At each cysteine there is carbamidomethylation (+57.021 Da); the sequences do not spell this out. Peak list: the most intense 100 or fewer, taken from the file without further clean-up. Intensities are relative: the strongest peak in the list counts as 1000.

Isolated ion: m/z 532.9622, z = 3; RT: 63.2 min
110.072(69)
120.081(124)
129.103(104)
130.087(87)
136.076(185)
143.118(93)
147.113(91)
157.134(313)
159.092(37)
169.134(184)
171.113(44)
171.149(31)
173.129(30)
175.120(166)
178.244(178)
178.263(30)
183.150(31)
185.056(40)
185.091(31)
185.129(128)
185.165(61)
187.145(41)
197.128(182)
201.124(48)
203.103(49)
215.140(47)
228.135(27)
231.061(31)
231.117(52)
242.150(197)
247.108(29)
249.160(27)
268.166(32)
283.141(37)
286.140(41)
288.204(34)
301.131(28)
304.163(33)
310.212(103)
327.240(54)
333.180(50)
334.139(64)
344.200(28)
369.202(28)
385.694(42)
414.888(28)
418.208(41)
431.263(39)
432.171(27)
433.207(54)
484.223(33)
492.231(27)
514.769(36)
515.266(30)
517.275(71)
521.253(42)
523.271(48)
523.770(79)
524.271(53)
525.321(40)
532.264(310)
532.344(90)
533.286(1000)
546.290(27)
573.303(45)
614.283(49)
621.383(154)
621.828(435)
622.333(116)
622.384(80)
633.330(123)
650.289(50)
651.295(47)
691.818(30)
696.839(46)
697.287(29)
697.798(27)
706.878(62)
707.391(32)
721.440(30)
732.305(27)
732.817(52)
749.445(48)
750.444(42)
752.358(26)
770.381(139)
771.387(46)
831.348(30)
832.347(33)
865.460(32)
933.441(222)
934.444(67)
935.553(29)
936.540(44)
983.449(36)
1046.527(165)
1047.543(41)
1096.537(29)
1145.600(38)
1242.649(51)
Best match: ALGLPVIYHSDGNLK (prob. 0.99)
Mods: none
Formula: C73H117N19O21
Calculated monoisotopic mass: 1595.8671 Da
Precursor mass error: -1.5 ppm
Measured neutral mass: 1595.865 Da
Interpreted peaks: 147.113 -> y1 | 431.263 -> y4 | 546.290 -> y5 | 770.381 -> y7 | 385.694 -> y7^2 | 933.441 -> y8 | 1046.527 -> y9 | 523.770 -> y9^2 | 1145.600 -> y10 | 573.303 -> y10^2 | 1242.649 -> y11 | 621.828 -> y11^2 | 706.878 -> y13^2 | 185.129 -> b2 | 242.150 -> b3 | 129.103 -> y1-H2O | 130.087 -> y1-NH3 | 157.134 -> a2 | 143.118 -> internal LG-CO | 169.134 -> internal PV-CO | 171.113 -> internal LG | 197.128 -> internal PV | 228.135 -> internal NL | 268.166 -> internal GLP | 301.131 -> internal YH | 310.212 -> internal LPV | 110.072 -> H immonium | 136.076 -> Y immonium | 524.271 -> y9^2 13C | 622.333 -> y11^2 13C | 771.387 -> y7 13C | 934.444 -> y8 13C

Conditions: The sample derives from Moorella thermoacetica ATCC 39073. Recorded for this sample: strain: ATCC 39073. Proteolysis was carried out with trypsin. Instrument: Orbitrap Fusion Lumos; fragmentation: HCD.